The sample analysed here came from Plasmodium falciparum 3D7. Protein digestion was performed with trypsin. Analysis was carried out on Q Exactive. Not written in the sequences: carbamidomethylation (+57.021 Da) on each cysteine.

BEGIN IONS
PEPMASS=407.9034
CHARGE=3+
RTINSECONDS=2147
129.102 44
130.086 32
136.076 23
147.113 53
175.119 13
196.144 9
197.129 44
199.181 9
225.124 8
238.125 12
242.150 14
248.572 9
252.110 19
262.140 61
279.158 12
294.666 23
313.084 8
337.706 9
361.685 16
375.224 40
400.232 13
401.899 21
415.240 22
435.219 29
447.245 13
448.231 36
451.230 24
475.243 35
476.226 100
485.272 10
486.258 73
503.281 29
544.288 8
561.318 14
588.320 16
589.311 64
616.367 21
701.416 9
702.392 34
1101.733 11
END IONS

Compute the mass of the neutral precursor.
Subtract 1.00728 from the m/z and multiply the result by 3: 1220.688 Da.

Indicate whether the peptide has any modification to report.
Nope.

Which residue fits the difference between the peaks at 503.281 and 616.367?
Measured gap 113.086 versus residue mass 113.084: a match to leucine or isoleucine (L/I).

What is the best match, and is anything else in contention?
QLNHLIQIDK
Reliability: 0.99

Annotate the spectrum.
129.102: y1-18
130.086: y1-17
147.113: y1
225.124: b2-17
238.125: b4-18^2
242.150: b2
252.110: int(NH)
262.140: y2
294.666: b5-18^2
375.224: y3
401.899: precursor-18^3
415.240: b7-18^2
475.243: b4-18
476.226: b4-17
485.272: y4-18
486.258: y4-17
503.281: y4
588.320: b5-18
589.311: b5-17
616.367: y5
701.416: b6-18
702.392: b6-17